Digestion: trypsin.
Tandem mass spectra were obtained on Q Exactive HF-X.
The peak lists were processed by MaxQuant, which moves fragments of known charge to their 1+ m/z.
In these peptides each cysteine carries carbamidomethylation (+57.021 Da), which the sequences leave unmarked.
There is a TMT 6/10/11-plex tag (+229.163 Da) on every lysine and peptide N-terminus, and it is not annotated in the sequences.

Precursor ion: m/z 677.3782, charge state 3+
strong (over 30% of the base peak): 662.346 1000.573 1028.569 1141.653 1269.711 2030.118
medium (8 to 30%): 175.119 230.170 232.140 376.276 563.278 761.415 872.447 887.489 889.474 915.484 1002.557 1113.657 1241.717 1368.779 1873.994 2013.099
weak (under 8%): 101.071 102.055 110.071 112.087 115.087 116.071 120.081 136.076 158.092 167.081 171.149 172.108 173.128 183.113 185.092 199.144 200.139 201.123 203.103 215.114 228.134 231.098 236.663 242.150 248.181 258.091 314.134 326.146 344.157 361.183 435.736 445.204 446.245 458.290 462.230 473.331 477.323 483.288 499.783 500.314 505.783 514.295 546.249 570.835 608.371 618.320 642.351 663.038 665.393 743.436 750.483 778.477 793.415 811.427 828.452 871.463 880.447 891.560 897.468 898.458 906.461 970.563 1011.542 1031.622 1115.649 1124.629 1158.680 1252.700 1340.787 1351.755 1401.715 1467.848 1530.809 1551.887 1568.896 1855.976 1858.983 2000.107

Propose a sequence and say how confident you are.
* NRPSSGSLIQVVTTEGR (0.99)

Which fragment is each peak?
101.071 = immonium Q, 102.055 = immonium E, 112.087 = immonium R-NH3, 158.092 = y1-NH3, 167.081 = int(PS-H2O), 171.149 = int(VV-CO), 173.128 = int(SL-CO), 175.119 = y1, 183.113 = int(SL-H2O), 185.092 = int(PS), 199.144 = int(VV), 200.139 = int(QV-CO), 201.123 = int(SL), 203.103 = int(TT), 215.114 = y2-NH3, 228.134 = int(QV), 230.170 = cleaved tag, 231.098 = int(TE), 232.140 = y2, 242.150 = b2-NH3^2+, 344.157 = y3-NH3, 361.183 = y3, 445.204 = y4-NH3, 462.230 = y4, 483.288 = b2-NH3, 500.314 = b2, 505.783 = b8-H2O^2+, 546.249 = y5-NH3, 563.278 = y5, 662.346 = y6, 761.415 = y7, 811.427 = b6-NH3, 828.452 = b6, 871.463 = y8-H2O, 872.447 = y8-NH3, 887.489 = a7, 889.474 = y8, 897.468 = b7-H2O, 898.458 = b7-NH3, 915.484 = b7, 1000.573 = a8, 1002.557 = y9, 1011.542 = b8-NH3, 1028.569 = b8, 1113.657 = a9, 1115.649 = y10, 1124.629 = b9-NH3, 1141.653 = b9, 1241.717 = a10, 1269.711 = b10, 1340.787 = a11, 1351.755 = b11-NH3, 1368.779 = b11, 1467.848 = b12, 1530.809 = y15, 1568.896 = b13, 2030.118 = p